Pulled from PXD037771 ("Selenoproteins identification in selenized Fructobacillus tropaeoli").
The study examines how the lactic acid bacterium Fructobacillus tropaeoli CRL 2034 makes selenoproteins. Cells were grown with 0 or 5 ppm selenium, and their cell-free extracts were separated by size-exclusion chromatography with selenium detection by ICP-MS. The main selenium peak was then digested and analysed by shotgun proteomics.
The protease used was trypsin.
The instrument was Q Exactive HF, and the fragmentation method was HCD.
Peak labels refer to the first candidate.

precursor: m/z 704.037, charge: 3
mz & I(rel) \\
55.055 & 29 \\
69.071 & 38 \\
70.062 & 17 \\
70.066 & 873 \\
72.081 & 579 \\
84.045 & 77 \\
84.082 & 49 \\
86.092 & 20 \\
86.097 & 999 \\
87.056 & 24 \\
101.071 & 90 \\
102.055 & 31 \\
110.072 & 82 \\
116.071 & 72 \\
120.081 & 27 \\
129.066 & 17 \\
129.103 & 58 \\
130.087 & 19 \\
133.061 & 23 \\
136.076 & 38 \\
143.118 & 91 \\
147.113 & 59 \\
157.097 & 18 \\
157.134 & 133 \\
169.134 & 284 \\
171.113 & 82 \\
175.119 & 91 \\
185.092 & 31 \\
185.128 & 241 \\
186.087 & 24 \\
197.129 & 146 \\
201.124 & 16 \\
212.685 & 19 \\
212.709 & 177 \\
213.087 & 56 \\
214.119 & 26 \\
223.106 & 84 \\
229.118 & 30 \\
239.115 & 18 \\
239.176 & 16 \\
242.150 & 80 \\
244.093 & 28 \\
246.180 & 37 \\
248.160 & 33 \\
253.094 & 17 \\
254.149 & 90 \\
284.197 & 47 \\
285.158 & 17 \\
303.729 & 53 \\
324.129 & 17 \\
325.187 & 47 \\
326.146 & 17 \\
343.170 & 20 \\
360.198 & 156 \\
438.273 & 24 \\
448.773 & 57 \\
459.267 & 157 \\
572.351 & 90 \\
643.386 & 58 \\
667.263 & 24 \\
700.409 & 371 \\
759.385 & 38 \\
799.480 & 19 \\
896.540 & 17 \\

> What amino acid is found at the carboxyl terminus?
Arginine, R.

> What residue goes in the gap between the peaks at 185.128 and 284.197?
Gap: 99.069 | Match: valine (V) | Residue mass: 99.068

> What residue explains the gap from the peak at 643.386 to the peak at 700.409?
Observed 57.023, residue mass 57.021, matched to glycine (G).

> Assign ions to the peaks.
L/I immonium (86.097), P immonium (70.066), V immonium (72.081), y7 (700.409), internal-PV-CO (169.134), b2 (185.128), y4 (459.267), y3 (360.198), internal-PV (197.129), a2 (157.134), internal-AV-CO (143.118), y1 (175.119), Q immonium (101.071), y5 (572.351), internal-PVG (254.149), H immonium (110.072), internal-AV (171.113), internal-GAL (242.150), Q-NH3 immonium (84.045), y6 (643.386), internal-VG-CO (129.103), y9²⁺ (448.773), internal-DP (213.087), internal-PVGA (325.187), b3 (284.197), Y immonium (136.076), internal-DP-CO (185.092), internal-DL (229.118), internal-GQ (186.087), internal-PVGAL (438.273), y3-NH3 (343.170), y8 (799.480), internal-VG (157.097), internal-TH (239.115), y9 (896.540), internal-HDA (324.129), internal-GA (129.066), internal-HD (253.094), internal-VGQ (285.158), internal-DL-CO (201.124)

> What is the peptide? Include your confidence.
IAVYTHDADLDPVGALVGQR (prob. 99%)

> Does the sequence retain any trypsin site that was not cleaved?
Zero missed sites.

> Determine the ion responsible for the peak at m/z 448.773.
That peak, m/z 448.773, is y9²⁺: the last 9 residues (PVGALVGQR), charge 2+.

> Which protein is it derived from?
Transcription termination/antitermination protein NusA (nusA, A0ABM9MMN9), residues 238 to 257.

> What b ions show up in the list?
b2 and b3.